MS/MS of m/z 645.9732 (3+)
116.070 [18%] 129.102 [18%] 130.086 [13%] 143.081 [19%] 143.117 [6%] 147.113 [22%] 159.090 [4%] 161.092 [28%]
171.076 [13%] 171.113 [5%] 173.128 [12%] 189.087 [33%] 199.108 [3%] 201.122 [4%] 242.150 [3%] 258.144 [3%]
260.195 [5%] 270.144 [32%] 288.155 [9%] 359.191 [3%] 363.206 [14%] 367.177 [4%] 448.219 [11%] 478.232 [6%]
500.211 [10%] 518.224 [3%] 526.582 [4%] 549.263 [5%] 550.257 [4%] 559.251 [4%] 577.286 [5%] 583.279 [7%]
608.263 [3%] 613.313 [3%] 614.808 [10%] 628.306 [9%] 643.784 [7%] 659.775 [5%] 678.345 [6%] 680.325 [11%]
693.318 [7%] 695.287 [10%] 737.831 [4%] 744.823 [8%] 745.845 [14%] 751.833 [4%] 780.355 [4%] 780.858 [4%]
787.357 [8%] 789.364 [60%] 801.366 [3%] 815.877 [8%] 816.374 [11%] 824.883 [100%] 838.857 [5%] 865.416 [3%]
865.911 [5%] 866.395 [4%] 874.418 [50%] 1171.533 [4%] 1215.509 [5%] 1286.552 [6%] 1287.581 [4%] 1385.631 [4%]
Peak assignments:
* 147.11 = y1
* 260.20 = y2
* 363.21 = y3
* 478.23 = y4
* 678.35 = y6
* 614.81 = y10^2
* 680.33 = y11^2
* 745.85 = y12^2
* 789.36 = y13^2
* 824.88 = y14^2
* 550.26 = y14^3
* 874.42 = y15^2
* 583.28 = y15^3
* 189.09 = b2
* 288.16 = b3
* 359.19 = b4
* 787.36 = b14^2
* 838.86 = b15^2
* 129.10 = y1-H2O
* 130.09 = y1-NH3
* 780.36 = y13-H2O^2
* 780.86 = y13-NH3^2
* 815.88 = y14-H2O^2
* 816.37 = y14-NH3^2
* 865.42 = y15-H2O^2
* 865.91 = y15-NH3^2
* 171.08 = b2-H2O
* 270.14 = b3-H2O
* 559.25 = b6-H2O
* 161.09 = a2
* 143.12 = internal VA-CO
* 171.11 = internal VA
* 173.13 = internal TV-CO
* 201.12 = internal TV
* 258.14 = internal VAS
Proposed peptides:
* STVASMMHRQETVDCLK: 0.99
Chemical formula: C78H134N24O27S3
Bonds covered: 11 of 16
Order not shown by the fragments: S1-T2, H8-E11, T12-V13

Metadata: Organisms in this study: Homo sapiens and Mus musculus. The sample: strain: C57BL/6; material: cerebellum; genotype: wild type; extract: whole tissue lysate (8 M urea); method: Orbitrap Exploris 480. Cleaved with trypsin. The method of fragmentation was HCD.